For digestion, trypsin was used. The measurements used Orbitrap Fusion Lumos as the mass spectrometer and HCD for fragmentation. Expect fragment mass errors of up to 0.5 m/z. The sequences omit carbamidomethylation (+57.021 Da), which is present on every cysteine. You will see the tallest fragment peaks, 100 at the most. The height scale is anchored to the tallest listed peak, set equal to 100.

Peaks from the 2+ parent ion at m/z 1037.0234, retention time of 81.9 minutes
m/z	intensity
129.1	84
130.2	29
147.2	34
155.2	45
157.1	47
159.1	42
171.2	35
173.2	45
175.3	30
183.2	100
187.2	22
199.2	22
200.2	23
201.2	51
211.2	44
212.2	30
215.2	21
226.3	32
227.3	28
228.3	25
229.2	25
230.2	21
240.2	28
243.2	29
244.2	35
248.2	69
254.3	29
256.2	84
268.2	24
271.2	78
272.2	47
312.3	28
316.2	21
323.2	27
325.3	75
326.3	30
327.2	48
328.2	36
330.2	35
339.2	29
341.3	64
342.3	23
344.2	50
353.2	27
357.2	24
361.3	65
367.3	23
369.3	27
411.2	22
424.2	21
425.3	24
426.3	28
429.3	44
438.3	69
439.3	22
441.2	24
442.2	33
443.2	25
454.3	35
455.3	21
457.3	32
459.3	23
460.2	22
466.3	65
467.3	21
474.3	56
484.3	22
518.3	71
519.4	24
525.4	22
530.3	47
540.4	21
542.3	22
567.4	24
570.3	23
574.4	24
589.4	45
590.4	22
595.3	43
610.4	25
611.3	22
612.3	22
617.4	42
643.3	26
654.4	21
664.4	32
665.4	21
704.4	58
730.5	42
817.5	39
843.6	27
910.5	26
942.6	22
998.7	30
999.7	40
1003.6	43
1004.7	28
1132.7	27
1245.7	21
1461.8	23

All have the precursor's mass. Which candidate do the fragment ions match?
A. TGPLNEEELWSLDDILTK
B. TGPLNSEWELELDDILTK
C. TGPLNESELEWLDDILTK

The answer is C.

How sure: 99%
Fragment matches:
y1-H2O 129.1
y1 147.2
y2 248.2
b3 256.2
a4 341.3
y3 361.3
b4 369.3
b5-NH3 466.3
b5-NH3 isotope 467.3
y4 474.3
y5 589.4
y5 isotope 590.4
b6-NH3 595.3
b6 612.3
y6 704.4
y7 817.5
y8 1003.6
y8 isotope 1004.7
y9 1132.7
y10 1245.7
y12 1461.8